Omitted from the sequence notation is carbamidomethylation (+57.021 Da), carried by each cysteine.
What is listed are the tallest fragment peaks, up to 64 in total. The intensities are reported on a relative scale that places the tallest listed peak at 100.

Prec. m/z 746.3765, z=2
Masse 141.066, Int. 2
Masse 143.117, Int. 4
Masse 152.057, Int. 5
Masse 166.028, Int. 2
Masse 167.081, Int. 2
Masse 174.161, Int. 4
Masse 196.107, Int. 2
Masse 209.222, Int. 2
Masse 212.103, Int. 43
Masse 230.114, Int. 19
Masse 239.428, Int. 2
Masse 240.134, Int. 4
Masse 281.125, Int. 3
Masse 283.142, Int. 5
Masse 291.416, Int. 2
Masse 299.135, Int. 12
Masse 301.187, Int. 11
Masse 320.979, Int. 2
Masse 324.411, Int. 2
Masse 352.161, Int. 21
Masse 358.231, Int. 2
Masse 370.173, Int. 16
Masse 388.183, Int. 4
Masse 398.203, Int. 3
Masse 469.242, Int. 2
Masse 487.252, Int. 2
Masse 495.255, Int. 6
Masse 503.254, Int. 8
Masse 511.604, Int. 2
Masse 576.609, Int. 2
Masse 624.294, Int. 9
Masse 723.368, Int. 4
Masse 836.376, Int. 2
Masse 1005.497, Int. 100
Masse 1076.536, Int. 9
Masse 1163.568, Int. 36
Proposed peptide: ASAVSAPGQVEFGSGK
Confidence: fairly confident
Modified residues: none | Molecular formula: C64H102N18O23 | Precursor error: +1.3 ppm | Intensity explained: 70% | Bonds covered: 7 of 15 | Protein: Phosphate carrier protein, mitochondrial (F01G4.6, P40614) | Protein positions: 26-41 | Residues whose order the peaks leave open: A1-A3, P7-Q9, F12-K16
Annotation:
b(2)-H2O	141.066
b(3)-H2O	212.103
b(3)	230.114
internal PGQ	283.142
b(5)-H2O	398.203
b(6)-H2O	469.242
b(6)	487.252
y(5)	495.255
y(10) 2+	503.254
y(6)	624.294
y(7)	723.368
y(10)	1005.497
y(11)	1076.536
y(12)	1163.568

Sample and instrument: The sample was obtained from Caenorhabditis elegans. Sample conditions: material: whole worm lysate, RNA bait pulldown; time: gravid adult; medium: NGM plates with E. coli HB101. The protein sample was treated with trypsin for digestion. The mass spectrometer used for acquisition was Q Exactive. Fragment m/z values are singly charged equivalents where a charge could be assigned, and as recorded otherwise.